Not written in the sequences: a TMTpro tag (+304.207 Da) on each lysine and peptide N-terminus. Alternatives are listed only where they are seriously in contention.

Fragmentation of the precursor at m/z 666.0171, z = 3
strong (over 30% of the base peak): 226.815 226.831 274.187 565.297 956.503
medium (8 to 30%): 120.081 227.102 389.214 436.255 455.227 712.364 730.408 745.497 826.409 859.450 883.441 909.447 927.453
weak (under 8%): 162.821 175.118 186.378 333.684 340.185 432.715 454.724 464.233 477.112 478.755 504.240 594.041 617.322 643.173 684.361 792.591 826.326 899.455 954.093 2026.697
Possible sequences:
1) MEFNTIPEIIDDVR (confident, 99%)
PTMs: only the fixed ones
Formula: C82[13C]7H143N19[15N]2O28S
Backbone bonds with an ion: 13 of 13
From protein: 3,4-dihydroxy-2-butanone 4-phosphate synthase (ribA, Q6MIV8)
Position in protein: 1-14
Protein's organism: Bdellovibrio bacteriovorus
Stretches of unproven order: none
Fragment assignments: 956.50 -> y8, 274.19 -> y2, 565.30 -> b2, 712.36 -> b3, 826.41 -> b4, 927.45 -> b5, 730.41 -> y6, 909.45 -> b5-H2O, 227.10 -> int PE, 389.21 -> y3, 436.26 -> b1, 859.45 -> y7, 120.08 -> imm. F, 899.46 -> a5, 478.76 -> y8^2, 504.24 -> y4, 340.19 -> int IPE, 617.32 -> y5, 175.12 -> y1

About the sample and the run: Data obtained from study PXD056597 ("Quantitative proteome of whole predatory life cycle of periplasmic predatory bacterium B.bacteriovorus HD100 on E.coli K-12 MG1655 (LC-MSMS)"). Sample from Bdellovibrio bacteriovorus HD100. Experimental condition: strain: HD100 and K-12 MG1655; material: cell pellet; genotype: wild type; medium: Ca/HEPES buffer. The sample was digested using trypsin. Data acquired on Orbitrap Fusion Lumos.